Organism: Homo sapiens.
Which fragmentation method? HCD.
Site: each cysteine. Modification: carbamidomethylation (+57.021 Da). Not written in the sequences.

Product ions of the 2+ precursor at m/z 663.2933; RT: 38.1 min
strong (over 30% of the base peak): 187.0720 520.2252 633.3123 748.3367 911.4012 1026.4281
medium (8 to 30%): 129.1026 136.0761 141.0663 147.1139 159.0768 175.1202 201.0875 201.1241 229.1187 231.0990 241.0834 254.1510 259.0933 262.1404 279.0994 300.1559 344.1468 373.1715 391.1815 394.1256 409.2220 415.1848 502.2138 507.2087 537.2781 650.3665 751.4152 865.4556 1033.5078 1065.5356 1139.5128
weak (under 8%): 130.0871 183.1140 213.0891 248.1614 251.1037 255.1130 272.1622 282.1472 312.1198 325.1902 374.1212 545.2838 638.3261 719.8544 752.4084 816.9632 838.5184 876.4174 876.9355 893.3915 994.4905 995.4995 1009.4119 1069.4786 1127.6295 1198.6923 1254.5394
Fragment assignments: 147.11 [y1+] | 262.14 [y2+] | 391.18 [y3+] | 520.23 [y4+] | 633.31 [y5+] | 748.34 [y6+] | 911.40 [y7+] | 1026.43 [y8+] | 1139.51 [y9+] | 1254.54 [y10+] | 187.07 [b2+] | 300.16 [b3+] | 415.18 [b4+] | 129.10 [y1-H2O+] | 130.09 [y1-NH3+] | 373.17 [y3-H2O+] | 502.21 [y4-H2O+] | 893.39 [y7-H2O+] | 282.15 [b3-H2O+] | 159.08 [a2+] | 272.16 [a3+] | 201.12 [int(DL-CO)] | 229.12 [int(DL)] | 231.10 [int(EE-CO)] | 241.08 [int(EE-H2O)] | 251.10 [int(DY-CO)] | 259.09 [int(EE)] | 279.10 [int(DY)] | 344.15 [int(DLD)] | 374.12 [int(EED)] | 394.13 [int(DYD)] | 507.21 [int(DLDY)] | 136.08 [immonium Y]
Putative IDs:
1. ADLDYDIEEDK (prob. 99%)
Modified residues: none
Monoisotopic mass: 1324.5671 Da
Precursor mass error: +3.8 ppm
Explained intensity: 77%
Backbone bonds with an ion: 10 of 10
Species: Homo sapiens
Neutral mass: 1324.572 Da
Residues the ladder does not order: none